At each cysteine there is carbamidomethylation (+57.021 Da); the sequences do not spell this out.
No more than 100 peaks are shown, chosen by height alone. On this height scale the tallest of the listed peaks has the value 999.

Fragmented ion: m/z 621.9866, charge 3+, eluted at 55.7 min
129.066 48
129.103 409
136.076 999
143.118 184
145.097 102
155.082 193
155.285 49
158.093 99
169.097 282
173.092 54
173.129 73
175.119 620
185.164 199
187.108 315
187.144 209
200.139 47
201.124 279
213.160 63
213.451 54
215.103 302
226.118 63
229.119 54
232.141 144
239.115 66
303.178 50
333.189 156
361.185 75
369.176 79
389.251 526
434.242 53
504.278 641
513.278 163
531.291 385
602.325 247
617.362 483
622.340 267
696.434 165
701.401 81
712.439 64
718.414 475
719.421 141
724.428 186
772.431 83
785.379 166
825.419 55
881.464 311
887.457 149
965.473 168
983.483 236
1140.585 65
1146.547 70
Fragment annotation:
136.076: Y immonium
155.082: internal GP
158.093: y1-NH3
175.119: y1
187.108: a2
201.124: internal DI-CO
215.103: b2
229.119: internal DI
389.251: y3
504.278: y4
531.291: y9-H2O²⁺
617.362: y5
718.414: y6
719.421: y6 iso1
785.379: b7
825.419: y14²⁺
881.464: y7
965.473: b9-H2O
983.483: b9
1146.547: b10
Peptide: VDIDREGPTYTIDTLR 99%
PTMs: none
Error: +0.3 ppm
Matched intensity: 62%
Bonds covered: 8 of 15
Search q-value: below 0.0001
Measured neutral mass: 1862.938 Da
Order taken from the database: V1-D2, I3-G7, P8-T9, T14-L15

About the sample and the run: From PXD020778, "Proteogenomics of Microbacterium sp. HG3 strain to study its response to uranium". Material from Microbacterium sp. was analysed. The digesting enzyme was trypsin. The instrument was Q Exactive HF.